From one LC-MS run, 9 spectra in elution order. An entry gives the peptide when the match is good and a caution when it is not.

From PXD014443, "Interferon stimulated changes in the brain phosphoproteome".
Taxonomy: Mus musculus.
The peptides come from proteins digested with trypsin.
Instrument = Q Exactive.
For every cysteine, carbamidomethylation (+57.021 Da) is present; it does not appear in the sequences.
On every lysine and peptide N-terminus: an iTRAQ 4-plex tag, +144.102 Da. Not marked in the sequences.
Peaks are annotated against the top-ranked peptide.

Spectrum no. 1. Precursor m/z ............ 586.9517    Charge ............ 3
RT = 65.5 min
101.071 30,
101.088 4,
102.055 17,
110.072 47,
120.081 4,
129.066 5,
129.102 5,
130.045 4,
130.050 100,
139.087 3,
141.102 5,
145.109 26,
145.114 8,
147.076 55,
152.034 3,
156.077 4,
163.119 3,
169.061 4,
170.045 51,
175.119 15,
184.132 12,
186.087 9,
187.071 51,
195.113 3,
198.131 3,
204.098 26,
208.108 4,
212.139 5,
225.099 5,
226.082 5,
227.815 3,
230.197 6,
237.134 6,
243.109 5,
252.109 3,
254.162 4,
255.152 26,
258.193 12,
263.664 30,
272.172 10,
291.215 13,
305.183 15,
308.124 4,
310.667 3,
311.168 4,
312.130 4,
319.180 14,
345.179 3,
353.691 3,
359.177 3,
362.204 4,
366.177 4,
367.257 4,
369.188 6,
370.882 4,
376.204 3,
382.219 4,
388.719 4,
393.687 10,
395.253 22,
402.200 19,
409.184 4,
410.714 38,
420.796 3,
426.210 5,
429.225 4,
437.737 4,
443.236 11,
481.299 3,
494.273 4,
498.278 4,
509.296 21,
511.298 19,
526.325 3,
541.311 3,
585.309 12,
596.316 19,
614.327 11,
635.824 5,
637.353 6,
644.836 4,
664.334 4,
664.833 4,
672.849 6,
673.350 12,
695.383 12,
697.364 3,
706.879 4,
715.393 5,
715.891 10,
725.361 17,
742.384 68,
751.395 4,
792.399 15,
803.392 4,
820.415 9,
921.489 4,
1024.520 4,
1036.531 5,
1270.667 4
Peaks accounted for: immonium Q at 101.071; immonium H at 110.072; y1-H2O at 129.066; y1-NH3 at 130.050; intact tag at 145.109; y1 at 147.076; y2-H2O at 186.087; y2-NH3 at 187.071; b2 2+ at 198.131; y2 at 204.098; a1 at 230.197; internal NQ at 243.109; internal HN at 252.109; internal PR at 254.162; b3 2+ at 255.152; b1 at 258.193; b4-NH3 2+ at 310.667; b4 2+ at 319.180; a2 at 367.257; internal PRD at 369.188; b5 2+ at 376.204; b2 at 395.253; b6-H3PO4 2+ at 410.714; internal PRDG at 426.210; a3 at 481.299; b3 at 509.296; internal PRDGLG at 596.316; b4 at 637.353; b11-H3PO4 2+ at 672.849; y7-NH3 at 725.361; y7 at 742.384; b5 at 751.395; b6-H3PO4 at 820.415; y10-H3PO4 at 1024.520
Assignment: LHNQNS[+79.9663]VPRDGLGQ - confident

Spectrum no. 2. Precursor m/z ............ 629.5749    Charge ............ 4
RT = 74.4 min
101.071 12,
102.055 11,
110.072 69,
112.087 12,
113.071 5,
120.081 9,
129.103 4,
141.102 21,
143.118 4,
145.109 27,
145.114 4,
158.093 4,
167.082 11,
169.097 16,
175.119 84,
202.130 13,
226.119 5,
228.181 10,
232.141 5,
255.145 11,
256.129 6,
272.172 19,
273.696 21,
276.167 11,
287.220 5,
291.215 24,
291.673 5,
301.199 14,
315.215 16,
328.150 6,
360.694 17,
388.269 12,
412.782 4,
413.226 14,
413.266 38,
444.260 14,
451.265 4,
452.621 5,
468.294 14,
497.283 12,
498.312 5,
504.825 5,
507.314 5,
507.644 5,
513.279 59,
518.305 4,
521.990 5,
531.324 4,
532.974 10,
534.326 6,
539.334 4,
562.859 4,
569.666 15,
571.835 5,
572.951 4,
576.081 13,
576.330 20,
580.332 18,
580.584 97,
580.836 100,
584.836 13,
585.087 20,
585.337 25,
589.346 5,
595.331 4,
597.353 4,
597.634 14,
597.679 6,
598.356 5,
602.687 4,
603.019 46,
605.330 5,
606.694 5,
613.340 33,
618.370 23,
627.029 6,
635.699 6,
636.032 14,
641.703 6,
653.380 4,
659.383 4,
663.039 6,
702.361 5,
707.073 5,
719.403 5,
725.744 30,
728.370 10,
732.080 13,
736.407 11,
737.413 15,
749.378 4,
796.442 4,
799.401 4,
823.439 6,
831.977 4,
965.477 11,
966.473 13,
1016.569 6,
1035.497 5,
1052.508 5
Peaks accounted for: immonium E at 102.055; immonium H at 110.072; immonium R-NH3 at 112.087; intact tag at 145.109; y1-NH3 at 158.093; y1 at 175.119; b1 at 202.130; y4-NH3 2+ at 255.145; y2 at 276.167; a2 at 287.220; b2 at 315.215; y3 at 413.226; b3 at 444.260; b7-H3PO4 2+ at 498.312; b4-H3PO4 at 513.279; y5-H2O at 595.331; y5 at 613.340; y6 at 728.370; y7 at 799.401; y9-H3PO4 at 965.477; y9-H3PO4 isotope at 966.473; y10-H3PO4 at 1052.508
Assignment: GLES[+79.9663]PLKKSPS[+79.9663]ADSIHTR - tentative; else GLES[+79.9663]PLKKS[+79.9663]PSADSIHTR - tentative
These differ only in where the modification sits.

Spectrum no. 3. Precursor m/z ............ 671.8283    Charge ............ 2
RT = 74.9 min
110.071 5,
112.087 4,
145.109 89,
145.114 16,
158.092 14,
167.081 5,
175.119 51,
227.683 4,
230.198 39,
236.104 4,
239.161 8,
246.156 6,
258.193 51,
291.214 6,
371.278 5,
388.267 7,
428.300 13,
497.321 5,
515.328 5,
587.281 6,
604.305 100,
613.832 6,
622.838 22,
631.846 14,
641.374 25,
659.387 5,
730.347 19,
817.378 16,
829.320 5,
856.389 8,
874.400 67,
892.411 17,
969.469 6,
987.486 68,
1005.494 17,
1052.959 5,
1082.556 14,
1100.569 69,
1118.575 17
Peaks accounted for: immonium R-NH3 at 112.087; intact tag at 145.109; y1-NH3 at 158.092; y1 at 175.119; a1 at 230.198; y2 at 246.156; b1 at 258.193; b2 at 371.278; b3 at 428.300; b4-H2O at 497.321; b4 at 515.328; y6-NH3 at 587.281; y6 at 604.305; p-H3PO4 2+ at 622.838; b6-H3PO4 at 641.374; y8-H3PO4 at 730.347; y9-H3PO4 at 817.378; y10-H3PO4 at 874.400; y11-H3PO4 at 987.486
Assignment: LLGSGS[+79.9663]PSSSAR - confident

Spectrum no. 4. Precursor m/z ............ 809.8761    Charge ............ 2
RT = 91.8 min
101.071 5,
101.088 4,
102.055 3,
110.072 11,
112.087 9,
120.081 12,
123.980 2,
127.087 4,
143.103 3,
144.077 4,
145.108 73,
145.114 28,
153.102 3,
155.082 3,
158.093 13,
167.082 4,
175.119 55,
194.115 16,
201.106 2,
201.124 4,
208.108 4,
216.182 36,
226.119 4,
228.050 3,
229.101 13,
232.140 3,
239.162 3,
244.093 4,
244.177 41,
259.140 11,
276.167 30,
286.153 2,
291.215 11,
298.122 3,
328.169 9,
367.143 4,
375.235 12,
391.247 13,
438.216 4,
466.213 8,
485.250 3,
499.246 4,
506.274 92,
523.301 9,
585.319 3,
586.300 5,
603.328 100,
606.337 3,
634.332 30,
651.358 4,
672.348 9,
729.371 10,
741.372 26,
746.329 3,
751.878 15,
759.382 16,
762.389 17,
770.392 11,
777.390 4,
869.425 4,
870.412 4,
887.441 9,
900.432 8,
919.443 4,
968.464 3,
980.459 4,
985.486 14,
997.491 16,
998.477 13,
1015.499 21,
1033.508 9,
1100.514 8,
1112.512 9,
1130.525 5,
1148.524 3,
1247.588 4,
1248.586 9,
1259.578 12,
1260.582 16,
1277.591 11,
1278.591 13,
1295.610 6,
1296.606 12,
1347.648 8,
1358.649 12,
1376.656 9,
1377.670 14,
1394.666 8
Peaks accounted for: immonium Q at 101.071; immonium R-NH3 at 112.087; immonium F at 120.081; intact tag at 145.108; y1-NH3 at 158.093; y1 at 175.119; internal PM-CO at 201.106; internal VT at 201.124; a1 at 216.182; internal PM at 229.101; internal DQ at 244.093; b1 at 244.177; y2-NH3 at 259.140; y2 at 276.167; internal PMV at 328.169; y3 at 375.235; b2 at 391.247; b3 at 506.274; y5-H2O at 585.319; y5-NH3 at 586.300; y5 at 603.328; a4 at 606.337; b4 at 634.332; y6-H3PO4 at 672.348; y7-H3PO4 at 759.382; b5 at 762.389; y8-H3PO4 at 887.441; b8-H3PO4 at 1015.499; y10-H3PO4 at 1130.525; y11-H3PO4 at 1277.591; y11-H3PO4 isotope at 1278.591
Assignment: VFDQQSS[+79.9663]PMVTR - fairly confident

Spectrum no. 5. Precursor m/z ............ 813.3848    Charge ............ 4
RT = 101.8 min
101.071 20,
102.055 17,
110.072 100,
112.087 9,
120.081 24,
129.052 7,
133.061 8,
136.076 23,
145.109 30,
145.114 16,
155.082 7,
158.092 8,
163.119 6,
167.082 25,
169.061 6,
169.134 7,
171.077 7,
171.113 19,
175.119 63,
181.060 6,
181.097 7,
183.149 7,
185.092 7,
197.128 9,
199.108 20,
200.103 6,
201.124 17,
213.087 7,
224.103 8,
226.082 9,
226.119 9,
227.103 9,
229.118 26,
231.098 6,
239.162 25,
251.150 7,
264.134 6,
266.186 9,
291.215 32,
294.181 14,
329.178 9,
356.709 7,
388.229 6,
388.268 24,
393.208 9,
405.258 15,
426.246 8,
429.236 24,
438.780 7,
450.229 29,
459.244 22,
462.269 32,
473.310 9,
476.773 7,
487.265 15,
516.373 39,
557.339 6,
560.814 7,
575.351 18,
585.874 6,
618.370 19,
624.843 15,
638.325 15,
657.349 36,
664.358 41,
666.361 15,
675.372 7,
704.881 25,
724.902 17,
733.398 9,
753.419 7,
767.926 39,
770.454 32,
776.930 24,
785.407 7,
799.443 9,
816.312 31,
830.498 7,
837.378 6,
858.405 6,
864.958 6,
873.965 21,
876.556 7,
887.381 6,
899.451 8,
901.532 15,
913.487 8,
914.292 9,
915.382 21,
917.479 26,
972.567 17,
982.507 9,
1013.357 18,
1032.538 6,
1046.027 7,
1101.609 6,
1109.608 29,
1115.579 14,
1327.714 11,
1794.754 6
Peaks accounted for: immonium Q at 101.071; immonium E at 102.055; immonium H at 110.072; immonium R-NH3 at 112.087; immonium F at 120.081; intact tag at 145.109; y1-NH3 at 158.092; y1 at 175.119; b4 2+ at 329.178; y6 2+ at 356.709; b5 2+ at 393.208; b2 at 429.236; b6 2+ at 450.229; y4 at 462.269; y5-H2O at 557.339; y5 at 575.351; b4 at 657.349; y14-H3PO4 2+ at 767.926; b5 at 785.407; y7 at 799.443; y16-H3PO4 2+ at 873.965; b6 at 899.451; y8 at 913.487; y10 at 1109.608
Assignment: FHLDQNM[+15.9949]GSSEPDLRSS[+79.9663]PVNSHLSLSR - leaning; else FHLDQNM[+15.9949]GSSEPDLRS[+79.9663]SPVNSHLSLSR - doubtful
These differ only in where the modification sits.

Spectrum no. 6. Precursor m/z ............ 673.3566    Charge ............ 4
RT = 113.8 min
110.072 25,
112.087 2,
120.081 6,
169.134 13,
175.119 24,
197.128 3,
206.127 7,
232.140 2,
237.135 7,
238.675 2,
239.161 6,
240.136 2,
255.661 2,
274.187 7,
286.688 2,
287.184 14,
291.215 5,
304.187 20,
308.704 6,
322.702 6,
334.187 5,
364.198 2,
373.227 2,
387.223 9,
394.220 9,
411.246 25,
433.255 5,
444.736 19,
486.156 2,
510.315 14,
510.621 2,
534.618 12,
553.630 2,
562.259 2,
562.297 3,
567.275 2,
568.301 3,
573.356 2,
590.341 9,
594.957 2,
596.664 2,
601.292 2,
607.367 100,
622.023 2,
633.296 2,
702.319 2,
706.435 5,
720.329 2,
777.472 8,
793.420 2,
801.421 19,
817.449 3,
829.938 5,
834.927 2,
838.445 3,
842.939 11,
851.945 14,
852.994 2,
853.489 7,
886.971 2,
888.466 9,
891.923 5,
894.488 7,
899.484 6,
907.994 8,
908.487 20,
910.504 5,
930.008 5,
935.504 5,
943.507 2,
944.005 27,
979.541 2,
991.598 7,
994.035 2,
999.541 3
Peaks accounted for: immonium H at 110.072; immonium R-NH3 at 112.087; internal VP-CO at 169.134; y1 at 175.119; internal VP at 197.128; y3 2+ at 206.127; b1 at 232.140; internal VH at 237.135; y4 2+ at 255.661; y2 at 274.187; b3-H3PO4 2+ at 287.184; y5 2+ at 304.187; b4-H3PO4 2+ at 322.702; internal PVH at 334.187; b5-H3PO4 2+ at 387.223; y3-NH3 at 394.220; y3 at 411.246; internal VPVH at 433.255; b6-H3PO4 2+ at 444.736; y4 at 510.315; b12 3+ at 567.275; b3-H3PO4 at 573.356; y5-NH3 at 590.341; y5 at 607.367; y6 at 706.435; y7 at 777.472; b12-H3PO4 2+ at 801.421; b13-H3PO4 2+ at 851.945; y15 2+ at 852.994; b6-H3PO4 at 888.466; b13-H2O 2+ at 891.923; b14-H3PO4 2+ at 908.487; y16 2+ at 910.504; b15-H3PO4 2+ at 944.005; y9 at 991.598
Assignment: SKS[+79.9663]AEDLLERSDTLAVPVHVR - leaning; else S[+79.9663]KSAEDLLERSDTLAVPVHVR - doubtful
These differ only in where the modification sits.

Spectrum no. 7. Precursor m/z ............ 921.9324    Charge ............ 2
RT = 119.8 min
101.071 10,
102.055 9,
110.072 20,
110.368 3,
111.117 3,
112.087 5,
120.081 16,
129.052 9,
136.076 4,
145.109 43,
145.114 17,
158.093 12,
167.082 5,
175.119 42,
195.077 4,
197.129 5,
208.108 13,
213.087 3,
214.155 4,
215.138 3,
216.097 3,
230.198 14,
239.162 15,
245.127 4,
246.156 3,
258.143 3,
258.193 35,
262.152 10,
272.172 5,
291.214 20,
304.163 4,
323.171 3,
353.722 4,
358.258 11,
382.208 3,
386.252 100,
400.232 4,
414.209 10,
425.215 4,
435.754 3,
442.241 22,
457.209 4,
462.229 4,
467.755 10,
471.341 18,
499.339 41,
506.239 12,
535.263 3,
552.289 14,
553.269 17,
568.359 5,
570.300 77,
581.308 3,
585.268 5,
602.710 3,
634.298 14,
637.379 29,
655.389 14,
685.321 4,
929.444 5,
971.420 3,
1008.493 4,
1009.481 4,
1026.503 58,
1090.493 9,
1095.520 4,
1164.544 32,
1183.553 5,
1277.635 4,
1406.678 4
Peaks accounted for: immonium Q at 101.071; immonium R-NH3 at 112.087; immonium F at 120.081; intact tag at 145.109; y1-NH3 at 158.093; y1 at 175.119; a1 at 230.198; y2-NH3 at 245.127; b1 at 258.193; y2 at 262.152; a2 at 358.258; b2 at 386.252; y4-CH4SO at 442.241; internal PPFD at 457.209; a3 at 471.341; b3 at 499.339; y4 at 506.239; b4-H2O at 568.359; y5-CH4SO at 570.300; internal PPFDQ at 585.268; y5 at 634.298; b5-H3PO4 at 655.389; y8-CH4SO at 929.444; y9-CH4SO at 1026.503; y9 at 1090.493
Assignment: LQISS[+79.9663]PPFDQPM[+15.9949]SR - leaning; else LQIS[+79.9663]SPPFDQPM[+15.9949]SR - doubtful
These differ only in where the modification sits.

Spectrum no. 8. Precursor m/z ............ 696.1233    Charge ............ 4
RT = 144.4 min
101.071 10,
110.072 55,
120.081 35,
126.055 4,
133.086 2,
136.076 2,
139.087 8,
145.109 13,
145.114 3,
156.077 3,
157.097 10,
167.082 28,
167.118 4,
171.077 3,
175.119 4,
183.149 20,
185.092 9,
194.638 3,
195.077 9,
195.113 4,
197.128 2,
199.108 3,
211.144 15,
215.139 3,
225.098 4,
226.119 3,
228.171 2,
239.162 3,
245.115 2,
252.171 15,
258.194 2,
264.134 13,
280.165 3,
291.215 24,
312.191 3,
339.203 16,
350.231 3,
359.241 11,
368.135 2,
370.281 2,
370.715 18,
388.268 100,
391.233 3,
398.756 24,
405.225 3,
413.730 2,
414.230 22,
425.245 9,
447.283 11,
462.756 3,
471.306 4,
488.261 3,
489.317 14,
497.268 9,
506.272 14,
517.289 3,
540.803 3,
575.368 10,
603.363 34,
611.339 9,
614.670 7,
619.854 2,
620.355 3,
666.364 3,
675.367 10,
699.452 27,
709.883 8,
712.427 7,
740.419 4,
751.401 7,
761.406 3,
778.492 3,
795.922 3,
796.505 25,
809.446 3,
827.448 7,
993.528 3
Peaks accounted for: immonium Q at 101.071; immonium H at 110.072; immonium F at 120.081; intact tag at 145.109; internal SP-CO at 157.097; internal SP-H2O at 167.082; internal PP-CO at 167.118; internal PL-CO at 183.149; internal SP at 185.092; y2 2+ at 194.638; internal PP at 195.113; internal LT-H2O at 197.128; internal TP at 199.108; internal PL at 211.144; internal LT at 215.139; internal HS at 225.098; b1 at 258.194; y1 at 291.215; internal PLT at 312.191; internal PLQ at 339.203; y5 2+ at 350.231; b2 at 359.241; b5 2+ at 370.715; y2 at 388.268; y6 2+ at 398.756; b6-H2O 2+ at 405.225; b6 2+ at 414.230; y7 2+ at 447.283; b7 2+ at 462.756; y3-H2O at 471.306; y3 at 489.317; b8-H2O 2+ at 497.268; b8 2+ at 506.272; a4 at 575.368; b4 at 603.363; b10 2+ at 611.339; b11-H2O 2+ at 666.364; b11 2+ at 675.367; y5 at 699.452; b12-H3PO4 2+ at 709.883; a5 at 712.427; b5 at 740.419; y6-H2O at 778.492; b14-H3PO4 2+ at 795.922; y6 at 796.505; b6-H2O at 809.446; b6 at 827.448; b8-H2O at 993.528
Assignment: LTPFHSPSPLQS[+79.9663]TALSPPPLTPK - tentative; else LTPFHSPS[+79.9663]PLQSTALSPPPLTPK - doubtful; else LTPFHSPSPLQSTALS[+79.9663]PPPLTPK - doubtful
These differ only in where the modification sits.

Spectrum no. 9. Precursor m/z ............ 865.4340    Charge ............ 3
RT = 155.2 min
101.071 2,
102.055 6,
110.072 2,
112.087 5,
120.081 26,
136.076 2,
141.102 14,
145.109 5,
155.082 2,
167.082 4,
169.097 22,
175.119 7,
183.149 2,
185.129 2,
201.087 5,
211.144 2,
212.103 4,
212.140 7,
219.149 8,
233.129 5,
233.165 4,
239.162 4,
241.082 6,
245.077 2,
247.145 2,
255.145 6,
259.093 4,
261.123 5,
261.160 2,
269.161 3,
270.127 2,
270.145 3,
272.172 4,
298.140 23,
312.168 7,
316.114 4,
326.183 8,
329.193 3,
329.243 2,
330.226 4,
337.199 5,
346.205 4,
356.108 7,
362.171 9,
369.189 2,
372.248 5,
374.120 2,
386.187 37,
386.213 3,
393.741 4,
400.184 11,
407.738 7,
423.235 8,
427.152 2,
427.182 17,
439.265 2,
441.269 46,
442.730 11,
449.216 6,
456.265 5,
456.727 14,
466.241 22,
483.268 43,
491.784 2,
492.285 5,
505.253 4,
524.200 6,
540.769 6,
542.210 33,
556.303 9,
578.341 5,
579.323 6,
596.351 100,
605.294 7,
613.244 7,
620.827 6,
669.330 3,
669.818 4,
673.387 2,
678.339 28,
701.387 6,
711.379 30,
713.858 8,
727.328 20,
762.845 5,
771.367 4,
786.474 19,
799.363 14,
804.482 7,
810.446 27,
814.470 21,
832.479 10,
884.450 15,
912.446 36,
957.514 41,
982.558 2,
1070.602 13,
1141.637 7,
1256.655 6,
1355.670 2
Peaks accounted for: immonium E at 102.055; immonium R-NH3 at 112.087; immonium F at 120.081; immonium Y at 136.076; internal PA-CO at 141.102; intact tag at 145.109; internal PG at 155.082; internal PA at 169.097; y1 at 175.119; internal LP-CO at 183.149; internal AL at 185.129; internal AE at 201.087; internal LP at 211.144; internal PGG at 212.103; internal FV-CO at 219.149; internal LF-CO at 233.165; internal EE-H2O at 241.082; internal ED at 245.077; internal FV at 247.145; y2-NH3 at 255.145; internal EE at 259.093; b3-H2O 2+ at 261.123; internal LF at 261.160; b3 2+ at 270.127; y2 at 272.172; internal PAE at 298.140; y3-NH3 at 312.168; internal EDA at 316.114; y3 at 329.193; internal EED-H2O at 356.108; internal FVD at 362.171; y4-NH3 at 369.189; b2 at 372.248; internal EED at 374.120; y4 at 386.213; b5 2+ at 400.184; b6-H3PO4 2+ at 407.738; internal PAEE at 427.182; b3-H3PO4 at 441.269; b7-H3PO4 2+ at 456.265; b6 2+ at 456.727; y5-NH3 at 466.241; y5 at 483.268; b8-H3PO4 2+ at 491.784; b7 2+ at 505.253; b8 2+ at 540.769; internal PAEED at 542.210; b9-H3PO4 2+ at 556.303; y6-NH3 at 579.323; y6 at 596.351; b9 2+ at 605.294; internal PAEEDA at 613.244; b10-H3PO4 2+ at 620.827; b10 2+ at 669.818; b11-H3PO4 2+ at 678.339; b5-H3PO4 at 701.387; y7 at 711.379; b12-H3PO4 2+ at 713.858; b11 2+ at 727.328; b12 2+ at 762.845; a5 at 771.367; b5 at 799.363; y8 at 810.446; b6-H3PO4 at 814.470; a6 at 884.450; b6 at 912.446; y9 at 957.514; b8-H3PO4 at 982.558; y10 at 1070.602; y11 at 1141.637; y12 at 1256.655; b11-H3PO4 at 1355.670
Assignment: ARS[+79.9663]PYLPAEEDALFVDLPGGPR - confident